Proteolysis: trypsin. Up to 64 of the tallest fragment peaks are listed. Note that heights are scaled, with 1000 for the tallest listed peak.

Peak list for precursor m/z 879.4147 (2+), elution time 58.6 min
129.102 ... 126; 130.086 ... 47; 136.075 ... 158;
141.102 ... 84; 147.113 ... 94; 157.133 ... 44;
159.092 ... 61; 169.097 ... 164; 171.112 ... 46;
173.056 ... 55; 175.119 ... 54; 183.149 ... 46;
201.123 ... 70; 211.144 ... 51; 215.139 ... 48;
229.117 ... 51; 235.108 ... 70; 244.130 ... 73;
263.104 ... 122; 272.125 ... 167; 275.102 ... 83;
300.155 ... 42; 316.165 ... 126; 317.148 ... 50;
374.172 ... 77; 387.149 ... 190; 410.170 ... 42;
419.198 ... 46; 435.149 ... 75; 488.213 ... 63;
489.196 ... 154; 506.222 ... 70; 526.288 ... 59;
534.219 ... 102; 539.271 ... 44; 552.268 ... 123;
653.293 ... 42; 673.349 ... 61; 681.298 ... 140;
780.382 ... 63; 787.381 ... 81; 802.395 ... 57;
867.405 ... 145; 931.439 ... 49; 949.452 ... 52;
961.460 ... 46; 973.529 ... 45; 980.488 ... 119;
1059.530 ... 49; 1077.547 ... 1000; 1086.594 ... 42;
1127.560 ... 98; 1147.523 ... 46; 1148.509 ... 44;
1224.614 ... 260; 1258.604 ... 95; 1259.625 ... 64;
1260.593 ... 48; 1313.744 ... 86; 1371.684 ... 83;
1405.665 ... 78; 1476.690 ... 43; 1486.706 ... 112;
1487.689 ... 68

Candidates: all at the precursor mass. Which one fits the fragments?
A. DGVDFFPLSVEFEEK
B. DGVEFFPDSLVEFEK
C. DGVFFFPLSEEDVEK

Option A. The counts of b and y ions that match are 15 for A, 5 for B and 5 for C.

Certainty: confident
Fragment matches: 129.102 (y1-H2O), 130.086 (y1-NH3), 147.113 (y1), 173.056 (b2), 183.149 (int(PL-CO)), 201.123 (int(LS)), 211.144 (int(PL)), 229.117 (int(VE)), 235.108 (int(DF-CO)), 244.130 (a3), 263.104 (int(DF)), 272.125 (b3), 387.149 (b4), 410.170 (int(DFF)), 506.222 (a5), 526.288 (int(PLSVE)), 534.219 (b5), 539.271 (y9++), 552.268 (y4), 653.293 (a6), 681.298 (b6), 780.382 (y6), 867.405 (y7), 980.488 (y8), 1059.530 (b10-H2O), 1077.547 (y9), 1224.614 (y10), 1371.684 (y11), 1486.706 (y12)